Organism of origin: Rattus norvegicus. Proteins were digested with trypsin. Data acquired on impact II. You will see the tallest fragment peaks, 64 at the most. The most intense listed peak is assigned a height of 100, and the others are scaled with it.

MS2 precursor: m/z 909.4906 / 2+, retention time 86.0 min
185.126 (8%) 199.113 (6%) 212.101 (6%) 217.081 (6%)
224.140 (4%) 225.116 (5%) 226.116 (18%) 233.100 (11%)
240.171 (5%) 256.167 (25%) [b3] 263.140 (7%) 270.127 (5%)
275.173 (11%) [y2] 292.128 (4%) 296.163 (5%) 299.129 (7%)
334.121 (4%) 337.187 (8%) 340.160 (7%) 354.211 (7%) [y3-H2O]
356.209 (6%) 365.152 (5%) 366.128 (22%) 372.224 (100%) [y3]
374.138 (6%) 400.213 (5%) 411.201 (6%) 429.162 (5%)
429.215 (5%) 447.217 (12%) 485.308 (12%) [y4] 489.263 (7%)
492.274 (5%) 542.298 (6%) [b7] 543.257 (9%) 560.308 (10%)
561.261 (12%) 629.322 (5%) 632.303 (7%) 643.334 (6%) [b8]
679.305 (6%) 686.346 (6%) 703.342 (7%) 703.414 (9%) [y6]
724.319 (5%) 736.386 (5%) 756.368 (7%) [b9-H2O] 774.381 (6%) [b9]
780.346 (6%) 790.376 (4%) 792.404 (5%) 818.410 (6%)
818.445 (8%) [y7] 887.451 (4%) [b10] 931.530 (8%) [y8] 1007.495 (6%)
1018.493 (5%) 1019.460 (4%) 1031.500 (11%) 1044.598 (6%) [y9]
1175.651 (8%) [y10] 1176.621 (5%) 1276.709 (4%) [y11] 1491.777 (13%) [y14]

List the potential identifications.
  AALAGGTTMIIDFAIPQK 99%

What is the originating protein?
Dihydropyrimidinase (Dpys, Q63150), residues 89 to 106.